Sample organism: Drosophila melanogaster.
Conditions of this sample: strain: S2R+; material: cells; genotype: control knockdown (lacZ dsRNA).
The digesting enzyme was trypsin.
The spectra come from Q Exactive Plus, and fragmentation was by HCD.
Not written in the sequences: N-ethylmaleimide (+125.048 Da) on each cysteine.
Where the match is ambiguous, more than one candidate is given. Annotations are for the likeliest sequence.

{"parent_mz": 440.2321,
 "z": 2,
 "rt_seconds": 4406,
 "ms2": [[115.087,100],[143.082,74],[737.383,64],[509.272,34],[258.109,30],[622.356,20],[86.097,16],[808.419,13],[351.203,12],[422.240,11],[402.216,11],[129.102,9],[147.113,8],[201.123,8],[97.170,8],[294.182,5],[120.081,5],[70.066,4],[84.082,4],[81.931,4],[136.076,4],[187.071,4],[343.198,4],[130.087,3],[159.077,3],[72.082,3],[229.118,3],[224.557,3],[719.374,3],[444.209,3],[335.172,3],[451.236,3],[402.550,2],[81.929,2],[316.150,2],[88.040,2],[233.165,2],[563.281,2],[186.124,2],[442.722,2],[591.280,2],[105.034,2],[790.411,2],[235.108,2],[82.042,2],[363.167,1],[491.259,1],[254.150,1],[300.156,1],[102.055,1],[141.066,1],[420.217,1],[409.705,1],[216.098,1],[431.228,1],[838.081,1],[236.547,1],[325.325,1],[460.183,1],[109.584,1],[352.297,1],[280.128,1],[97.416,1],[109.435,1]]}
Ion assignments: 147.113 y1 | 294.182 y2 | 351.203 y3 | 422.240 y4 | 509.272 y5 | 622.356 y6 | 737.383 y7 | 808.419 y8 | 143.082 b2 | 258.109 b3 | 129.102 y1-H2O | 130.087 y1-NH3 | 491.259 y5-H2O | 719.374 y7-H2O | 790.411 y8-H2O | 115.087 a2 | 431.228 prec-H2O++ | 141.066 int SA-H2O | 159.077 int SA | 187.071 int AD | 201.123 int LS | 216.098 int SAG | 229.118 int DL | 300.156 int ADL | 316.150 int DLS | 363.167 int SAGF | 84.082 imm K-NH3 | 86.097 imm L/I | 88.040 imm D | 120.081 imm F
Rank 1: AADLSAGFK
Estimated probability: 0.99
Modifications: none
Theoretical neutral mass: 878.4498 Da
Error: -0.2 ppm
Cleavages seen: 8 of 8
Measured neutral mass: 878.450 Da
Stretches of unproven order: none